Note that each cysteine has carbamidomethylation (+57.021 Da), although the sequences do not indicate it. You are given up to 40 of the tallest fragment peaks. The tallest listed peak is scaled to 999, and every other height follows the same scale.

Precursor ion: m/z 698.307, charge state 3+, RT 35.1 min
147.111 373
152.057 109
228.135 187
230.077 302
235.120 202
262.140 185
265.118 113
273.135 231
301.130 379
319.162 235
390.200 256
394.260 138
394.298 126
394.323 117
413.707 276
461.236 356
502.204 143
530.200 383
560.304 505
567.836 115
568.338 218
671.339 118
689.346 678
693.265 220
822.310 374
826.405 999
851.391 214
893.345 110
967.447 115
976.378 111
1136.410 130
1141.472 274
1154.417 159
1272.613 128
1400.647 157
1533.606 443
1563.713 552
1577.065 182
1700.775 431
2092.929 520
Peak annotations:
- 147.111: y1 +K
- 262.140: y2 +D
- 319.162: y3 +G
- 390.200: y4 +A
- 461.236: y5 +A
- 560.304: y6 +V
- 689.346: y7 +E
- 826.405: y8 +H
- 413.707: y8^2
- 1400.647: y13
- 1563.713: y14 +Y
- 1700.775: y15 +H
- 230.077: b2 +ND
- 530.200: b4 +YH
- 693.265: b5 +Y
- 822.310: b6 +E
- 893.345: b7 +A
- 1154.417: b9 +TC
- 1533.606: b12 +IHE
- 671.339: y7-H2O
- 976.378: b8-H2O
- 1136.410: b9-H2O
- 502.204: a4
- 273.135: int YH-CO
- 301.130: int YH
Proposed sequence: NDYHYEATCIHEVAAGDK
Match confidence: 99%
Lower-ranked matches: none in contention
Mods: only the fixed ones
Chemical formula: C89H129N25O32S
Matched intensity: 75%
Cleavages seen: 15 of 17
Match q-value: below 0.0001
Residues the ladder does not order: N1-D2, T8-C9

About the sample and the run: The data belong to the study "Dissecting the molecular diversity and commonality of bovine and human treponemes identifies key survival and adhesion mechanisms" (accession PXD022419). Proteolysis was carried out with trypsin. The mass spectrometer used for acquisition was Q Exactive.